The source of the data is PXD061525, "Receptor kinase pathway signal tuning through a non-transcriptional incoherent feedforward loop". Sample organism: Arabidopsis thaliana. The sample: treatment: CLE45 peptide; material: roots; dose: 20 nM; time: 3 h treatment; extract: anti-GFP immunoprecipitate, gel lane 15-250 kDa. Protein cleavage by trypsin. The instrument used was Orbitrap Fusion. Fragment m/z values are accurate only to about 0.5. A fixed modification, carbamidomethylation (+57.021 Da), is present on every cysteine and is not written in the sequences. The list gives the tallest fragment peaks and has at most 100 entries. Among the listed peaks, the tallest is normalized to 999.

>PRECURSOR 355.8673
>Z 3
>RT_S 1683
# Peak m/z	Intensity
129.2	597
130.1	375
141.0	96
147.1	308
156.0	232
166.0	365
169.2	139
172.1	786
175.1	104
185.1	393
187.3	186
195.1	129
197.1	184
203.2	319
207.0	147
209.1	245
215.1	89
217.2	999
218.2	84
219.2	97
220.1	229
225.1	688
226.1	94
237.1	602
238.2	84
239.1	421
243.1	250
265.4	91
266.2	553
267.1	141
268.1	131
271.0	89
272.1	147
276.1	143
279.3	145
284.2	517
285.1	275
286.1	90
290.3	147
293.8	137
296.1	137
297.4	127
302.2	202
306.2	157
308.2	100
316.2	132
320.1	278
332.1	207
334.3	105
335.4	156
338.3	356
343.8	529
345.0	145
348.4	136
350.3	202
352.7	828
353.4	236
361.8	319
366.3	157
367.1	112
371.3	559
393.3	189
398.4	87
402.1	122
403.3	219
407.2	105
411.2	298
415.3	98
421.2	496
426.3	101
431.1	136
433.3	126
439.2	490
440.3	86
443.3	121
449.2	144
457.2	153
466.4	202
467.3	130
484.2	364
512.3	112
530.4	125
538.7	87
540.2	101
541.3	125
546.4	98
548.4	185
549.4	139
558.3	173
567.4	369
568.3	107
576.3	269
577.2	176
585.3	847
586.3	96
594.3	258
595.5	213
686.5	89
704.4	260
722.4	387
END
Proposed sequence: MIVHTLSHK (high, 99%)
Chemical formula: C47H80N14O12S | Backbone bonds with an ion: 7 of 8 | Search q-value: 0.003 | Neutral mass: 1064.580 Da | Residues whose order the peaks leave open: M1-I2
Annotation: y1 = 147.1; y2 = 284.2; y4 = 484.2; y5 = 585.3; y6 = 722.4; y6(2+) = 361.8; y7(2+) = 411.2; b6(2+) = 348.4; y2-H2O = 266.2; a2 = 217.2; a3 = 316.2; y5 13C = 586.3